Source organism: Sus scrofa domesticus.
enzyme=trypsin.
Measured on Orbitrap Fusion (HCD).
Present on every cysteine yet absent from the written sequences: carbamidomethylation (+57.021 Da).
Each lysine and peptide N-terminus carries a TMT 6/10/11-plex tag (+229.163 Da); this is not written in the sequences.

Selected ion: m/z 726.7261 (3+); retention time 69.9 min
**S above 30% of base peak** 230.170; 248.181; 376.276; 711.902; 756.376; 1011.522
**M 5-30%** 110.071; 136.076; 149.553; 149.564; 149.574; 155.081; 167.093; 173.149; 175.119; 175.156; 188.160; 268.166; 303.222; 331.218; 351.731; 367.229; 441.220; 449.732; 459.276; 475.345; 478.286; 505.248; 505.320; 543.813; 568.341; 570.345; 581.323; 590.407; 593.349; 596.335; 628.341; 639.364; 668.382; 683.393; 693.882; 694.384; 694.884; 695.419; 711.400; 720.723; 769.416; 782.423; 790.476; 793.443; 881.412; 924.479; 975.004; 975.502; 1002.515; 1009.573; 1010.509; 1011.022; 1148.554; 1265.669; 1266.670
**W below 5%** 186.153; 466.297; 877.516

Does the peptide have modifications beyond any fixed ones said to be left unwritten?
No modification to report.

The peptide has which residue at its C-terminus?
Lysine, K.

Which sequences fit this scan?
TFYDGPEKNYEK 99%

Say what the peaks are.
136.076 imm. Y, 230.170 tag ion, 303.222 a1, 331.218 b1, 376.276 y1, 478.286 b2, 505.320 y2, 570.345 y5(2+), 668.382 y3, 683.393 y7(2+), 711.902 y8(2+), 720.723 parent-18(3+), 756.376 b4, 769.416 y9(2+), 782.423 y4, 924.479 y11(2+)

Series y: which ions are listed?
y1, y2, y3, y4, y5, y7, y8, y9 and y11.

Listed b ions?
b1, b2 and b4.

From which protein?
NADH dehydrogenase [ubiquinone] 1 beta subcomplex subunit 5, mitochondrial (NDUFB5, A0A8D0U647), residues 124 to 135.

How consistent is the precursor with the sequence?
The m/z calculates to 726.7277, so the error is -2.2 ppm.